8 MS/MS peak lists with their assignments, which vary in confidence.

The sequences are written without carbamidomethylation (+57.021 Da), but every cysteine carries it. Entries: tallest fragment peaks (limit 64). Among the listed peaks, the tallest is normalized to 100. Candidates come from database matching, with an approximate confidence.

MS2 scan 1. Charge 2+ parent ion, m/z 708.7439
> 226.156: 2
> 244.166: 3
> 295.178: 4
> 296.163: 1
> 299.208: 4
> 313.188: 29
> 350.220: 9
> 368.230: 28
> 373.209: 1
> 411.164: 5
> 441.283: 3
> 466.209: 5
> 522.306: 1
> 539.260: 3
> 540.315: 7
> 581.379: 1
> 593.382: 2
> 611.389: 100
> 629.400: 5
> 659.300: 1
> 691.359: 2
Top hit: GSDSDS[Phospho]EGDNPEK, long shot or GSDS[Phospho]DSEGDNPEK, long shot or GS[Phospho]DSDSEGDNPEK, long shot
Positional isomers that this scan does not fully resolve.
Ion assignments (top candidate): y(3) 373.209, y(6) 659.300

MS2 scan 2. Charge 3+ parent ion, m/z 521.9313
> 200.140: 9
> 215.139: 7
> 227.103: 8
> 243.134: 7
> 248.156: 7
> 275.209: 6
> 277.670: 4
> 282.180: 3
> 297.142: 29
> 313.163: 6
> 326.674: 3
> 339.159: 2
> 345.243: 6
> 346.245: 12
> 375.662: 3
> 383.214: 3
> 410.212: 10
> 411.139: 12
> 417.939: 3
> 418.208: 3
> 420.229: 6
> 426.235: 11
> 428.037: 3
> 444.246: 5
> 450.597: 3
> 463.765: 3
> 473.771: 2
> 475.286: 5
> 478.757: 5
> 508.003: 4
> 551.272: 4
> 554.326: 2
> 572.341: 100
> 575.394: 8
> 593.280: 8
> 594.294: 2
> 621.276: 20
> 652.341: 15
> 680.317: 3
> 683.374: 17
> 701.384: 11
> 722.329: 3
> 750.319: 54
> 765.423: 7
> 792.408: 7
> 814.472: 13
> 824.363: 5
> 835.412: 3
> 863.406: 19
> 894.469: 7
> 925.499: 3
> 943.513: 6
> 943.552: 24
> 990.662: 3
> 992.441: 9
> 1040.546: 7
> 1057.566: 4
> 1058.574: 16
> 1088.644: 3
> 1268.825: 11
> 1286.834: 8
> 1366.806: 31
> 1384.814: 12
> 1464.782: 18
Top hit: SRS[Phospho]PLELEPEAKK, likely or S[Phospho]RSPLELEPEAKK, long shot
Positional isomers that this scan does not fully resolve.
Ion assignments (top candidate): y(2) 275.209, y(3) 346.245, y(4) 475.286, y(5) 572.341, y(6) 701.384, y(7) 814.472, y(8) 943.513, b(3) 411.139, b(5) 621.276, b(6) 750.319, b(6)(2+) 375.662, b(7) 863.406, b(8) 992.441, y(5)-18 554.326, y(5)-18(2+) 277.670, y(6)-18 683.374, y(8)-18 925.499, b(3)-98 313.163, b(4)-98 410.212, b(6)-98 652.341, b(6)-98(2+) 326.674, b(7)-98 765.423, b(7)-98(2+) 383.214, b(8)-98 894.469, a(5) 593.280, a(6) 722.329, a(7) 835.412, internal AK 200.140, internal LE-28 215.139, internal EP 227.103, internal LE 243.134, internal PEAK 426.235

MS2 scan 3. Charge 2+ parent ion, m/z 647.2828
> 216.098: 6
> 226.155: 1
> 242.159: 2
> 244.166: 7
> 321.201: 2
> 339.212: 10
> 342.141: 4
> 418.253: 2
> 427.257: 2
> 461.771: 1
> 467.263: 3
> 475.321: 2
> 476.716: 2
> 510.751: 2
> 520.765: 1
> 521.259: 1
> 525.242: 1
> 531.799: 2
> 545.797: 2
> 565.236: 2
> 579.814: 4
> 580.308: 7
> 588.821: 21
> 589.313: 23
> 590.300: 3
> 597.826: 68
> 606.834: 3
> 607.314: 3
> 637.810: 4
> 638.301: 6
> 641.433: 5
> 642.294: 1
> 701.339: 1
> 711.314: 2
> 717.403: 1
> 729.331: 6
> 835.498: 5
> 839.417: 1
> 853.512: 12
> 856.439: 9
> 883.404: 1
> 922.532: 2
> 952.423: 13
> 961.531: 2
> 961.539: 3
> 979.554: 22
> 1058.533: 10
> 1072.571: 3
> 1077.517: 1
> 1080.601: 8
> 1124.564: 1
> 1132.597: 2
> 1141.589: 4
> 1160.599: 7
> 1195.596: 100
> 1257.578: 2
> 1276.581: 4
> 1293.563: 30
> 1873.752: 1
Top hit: RSSSHSSPGS[Phospho]PK, very likely
Ion assignments: y(2) 244.166, y(5) 565.236, b(6) 642.294, b(7) 729.331, b(9) 883.404, y(2)-18 226.155, y(5)-98 467.263, b(7)-18 711.314, b(10)-98 952.423, b(10)-98(2+) 476.716, b(11)-98(2+) 525.242, precursor 1293.563

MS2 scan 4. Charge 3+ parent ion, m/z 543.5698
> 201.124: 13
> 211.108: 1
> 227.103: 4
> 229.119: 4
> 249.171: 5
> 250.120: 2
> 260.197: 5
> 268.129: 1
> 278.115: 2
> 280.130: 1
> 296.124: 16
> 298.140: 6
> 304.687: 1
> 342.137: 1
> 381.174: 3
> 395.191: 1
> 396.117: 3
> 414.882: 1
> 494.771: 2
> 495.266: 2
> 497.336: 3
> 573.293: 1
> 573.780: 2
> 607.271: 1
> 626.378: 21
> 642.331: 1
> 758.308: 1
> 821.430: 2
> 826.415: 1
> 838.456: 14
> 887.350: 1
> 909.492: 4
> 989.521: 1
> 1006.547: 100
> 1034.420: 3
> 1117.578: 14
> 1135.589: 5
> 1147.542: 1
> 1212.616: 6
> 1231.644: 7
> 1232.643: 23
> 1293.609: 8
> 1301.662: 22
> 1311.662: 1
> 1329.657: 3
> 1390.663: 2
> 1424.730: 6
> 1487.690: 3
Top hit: AS[Phospho]PFEEDQNRDLK, very likely
Ion assignments: y(2) 260.197, y(9)(2+) 573.780, y(10) 1293.609, y(11) 1390.663, b(7)-98 758.308

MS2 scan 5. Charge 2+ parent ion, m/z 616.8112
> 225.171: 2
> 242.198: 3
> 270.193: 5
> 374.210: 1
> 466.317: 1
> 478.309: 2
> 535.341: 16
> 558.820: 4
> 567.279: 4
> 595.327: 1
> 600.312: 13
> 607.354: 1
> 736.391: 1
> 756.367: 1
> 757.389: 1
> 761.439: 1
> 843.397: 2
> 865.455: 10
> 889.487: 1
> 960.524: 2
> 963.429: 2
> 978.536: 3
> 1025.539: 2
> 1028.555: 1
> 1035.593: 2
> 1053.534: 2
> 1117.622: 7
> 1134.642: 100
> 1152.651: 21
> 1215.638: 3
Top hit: RIPVS[Phospho]PEQAR, near certain
Ion assignments: y(3) 374.210, y(5) 600.312, y(8) 963.429, b(2) 270.193, b(4) 466.317, y(8)-98 865.455, y(9)-98 978.536, b(5)-98 535.341, b(7)-98 761.439, b(8)-98 889.487, b(9)-98 960.524, a(2) 242.198

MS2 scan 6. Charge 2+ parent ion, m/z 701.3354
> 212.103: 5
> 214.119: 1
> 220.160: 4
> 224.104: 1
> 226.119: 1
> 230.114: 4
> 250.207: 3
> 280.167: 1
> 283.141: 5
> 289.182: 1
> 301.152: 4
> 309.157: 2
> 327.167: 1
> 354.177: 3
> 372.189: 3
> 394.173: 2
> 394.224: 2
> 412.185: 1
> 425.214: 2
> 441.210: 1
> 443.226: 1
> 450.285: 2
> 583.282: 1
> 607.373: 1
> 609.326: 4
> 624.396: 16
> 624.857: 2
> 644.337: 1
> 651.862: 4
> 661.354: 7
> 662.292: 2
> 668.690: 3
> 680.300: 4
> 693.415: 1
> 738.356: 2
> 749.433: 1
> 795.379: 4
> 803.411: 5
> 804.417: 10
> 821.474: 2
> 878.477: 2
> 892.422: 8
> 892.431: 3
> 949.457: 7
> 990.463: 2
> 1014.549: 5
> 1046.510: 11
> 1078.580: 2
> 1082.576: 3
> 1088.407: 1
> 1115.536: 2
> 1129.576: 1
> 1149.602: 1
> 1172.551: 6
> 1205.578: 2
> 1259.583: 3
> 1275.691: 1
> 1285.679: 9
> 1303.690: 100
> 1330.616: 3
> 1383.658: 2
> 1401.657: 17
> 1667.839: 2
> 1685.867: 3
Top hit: GPAGEAGAS[Phospho]PPVRR, very likely
Ion assignments: y(5) 624.396, b(3) 226.119, b(4) 283.141, b(5) 412.185, y(5)-17 607.373, y(6)-98 693.415, y(8)-98 821.474, y(11)-98 1078.580, y(12)-98 1149.602, b(5)-18 394.173, b(9)-98 680.300, b(13)-98 1129.576, precursor 1401.657

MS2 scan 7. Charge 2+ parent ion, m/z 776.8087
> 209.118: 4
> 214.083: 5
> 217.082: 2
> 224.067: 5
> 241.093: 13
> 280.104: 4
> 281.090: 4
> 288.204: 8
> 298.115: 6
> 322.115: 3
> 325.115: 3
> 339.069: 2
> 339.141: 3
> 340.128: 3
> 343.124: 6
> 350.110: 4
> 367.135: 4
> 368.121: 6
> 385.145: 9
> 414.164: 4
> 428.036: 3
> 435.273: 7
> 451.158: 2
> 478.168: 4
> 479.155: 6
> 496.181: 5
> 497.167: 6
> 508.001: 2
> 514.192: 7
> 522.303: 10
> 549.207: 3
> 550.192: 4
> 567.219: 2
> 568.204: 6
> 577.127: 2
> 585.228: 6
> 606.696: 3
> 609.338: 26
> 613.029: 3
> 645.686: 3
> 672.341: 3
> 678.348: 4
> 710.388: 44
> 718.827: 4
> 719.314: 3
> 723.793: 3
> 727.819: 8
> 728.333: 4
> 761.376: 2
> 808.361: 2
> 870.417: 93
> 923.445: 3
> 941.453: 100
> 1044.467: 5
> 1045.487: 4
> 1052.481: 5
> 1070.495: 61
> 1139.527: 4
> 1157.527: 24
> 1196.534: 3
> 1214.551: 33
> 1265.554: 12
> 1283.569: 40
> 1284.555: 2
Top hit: GNS[Phospho]GSEACTSSFLR, near certain
Ion assignments: y(2) 288.204, y(3) 435.273, y(4) 522.303, y(5) 609.338, y(6) 710.388, y(7) 870.417, y(8) 941.453, y(9) 1070.495, y(10) 1157.527, y(11) 1214.551, b(3) 339.069, y(8)-18 923.445, y(9)-18 1052.481, y(10)-18 1139.527, y(11)-18 1196.534, y(12)-98 1283.569, b(3)-98 241.093, b(4)-98 298.115, b(5)-98 385.145, b(6)-98 514.192, b(7)-98 585.228, precursor-98(2+) 727.819, internal SE 217.082

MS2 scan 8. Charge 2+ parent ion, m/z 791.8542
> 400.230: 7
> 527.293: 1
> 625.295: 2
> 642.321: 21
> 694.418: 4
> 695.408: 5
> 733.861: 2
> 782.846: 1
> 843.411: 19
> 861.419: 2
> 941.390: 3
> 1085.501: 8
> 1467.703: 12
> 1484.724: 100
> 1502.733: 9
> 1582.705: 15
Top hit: RLQEDPNYS[Phospho]PQR, very likely
Ion assignments: y(3) 400.230, y(7) 941.390, b(4) 527.293, b(5) 642.321, y(7)-98 843.411, b(5)-17 625.295, b(9)-98 1085.501, precursor-18(2+) 782.846, precursor 1582.705

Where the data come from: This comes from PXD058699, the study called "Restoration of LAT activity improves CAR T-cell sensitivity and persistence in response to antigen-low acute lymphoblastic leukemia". The sample was obtained from Homo sapiens. For digestion, trypsin was used. MS instrument: Q Exactive HF-X. The peak lists were processed by MaxQuant, which moves fragments of known charge to their 1+ m/z.